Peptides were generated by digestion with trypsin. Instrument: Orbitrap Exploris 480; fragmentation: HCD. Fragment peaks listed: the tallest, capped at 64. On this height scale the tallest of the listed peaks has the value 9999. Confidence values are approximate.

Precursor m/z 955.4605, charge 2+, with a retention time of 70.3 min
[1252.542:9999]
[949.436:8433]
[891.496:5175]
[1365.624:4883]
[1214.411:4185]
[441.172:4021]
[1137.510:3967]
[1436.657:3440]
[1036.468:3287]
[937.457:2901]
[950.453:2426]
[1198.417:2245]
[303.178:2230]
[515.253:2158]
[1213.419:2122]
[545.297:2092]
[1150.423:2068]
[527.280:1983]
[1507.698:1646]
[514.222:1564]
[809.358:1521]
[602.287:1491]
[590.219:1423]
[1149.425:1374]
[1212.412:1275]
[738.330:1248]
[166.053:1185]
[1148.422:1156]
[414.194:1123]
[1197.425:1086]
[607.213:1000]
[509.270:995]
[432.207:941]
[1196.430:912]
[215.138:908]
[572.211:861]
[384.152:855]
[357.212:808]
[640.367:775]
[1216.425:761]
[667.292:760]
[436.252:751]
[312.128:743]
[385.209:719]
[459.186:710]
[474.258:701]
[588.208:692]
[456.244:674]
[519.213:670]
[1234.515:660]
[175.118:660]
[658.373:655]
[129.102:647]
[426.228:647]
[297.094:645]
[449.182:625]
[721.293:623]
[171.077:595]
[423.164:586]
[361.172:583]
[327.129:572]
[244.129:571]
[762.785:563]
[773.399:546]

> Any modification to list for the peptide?
The answer is no.

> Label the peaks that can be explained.
y1 +R = 175.118; y3 +GA = 303.178; y5 +PD = 515.253; y6 +S = 602.287; y9 +PSY = 949.436; y10 +S = 1036.468; y11 +T = 1137.510; y12 +D = 1252.542; y13 +I = 1365.624; y14 +A = 1436.657; y15 +A = 1507.698; b2 +LT = 215.138; b5 +STA = 474.258; b6 +A = 545.297; b7 +I = 658.373; b8 +D = 773.399; y12-H2O = 1234.515; b4-H2O = 385.209; b5-H2O = 456.244; b6-H2O = 527.280; b7-H2O = 640.367; int. TAA = 244.129; int. TAAI = 357.212; int. TSTA = 361.172

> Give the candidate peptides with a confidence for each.
LTSTAAIDTSPSYSPDGAR (99%)

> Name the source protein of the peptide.
Tol-Pal system protein TolB (tolB, Q1MC72, Rhizobium johnstonii), residues 286 to 304; number of other genes with the same peptide: 1.

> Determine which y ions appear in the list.
y1, y3, y5, y6, y9, y10, y11, y12, y13, y14 and y15.

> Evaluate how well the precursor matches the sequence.
The deviation from the calculated m/z of 955.4605 is 0.0 ppm.

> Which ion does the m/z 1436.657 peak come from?
The peak at m/z 1436.657 is the ion y14, which here means the last 14 residues (AIDTSPSYSPDGAR), charge 1+.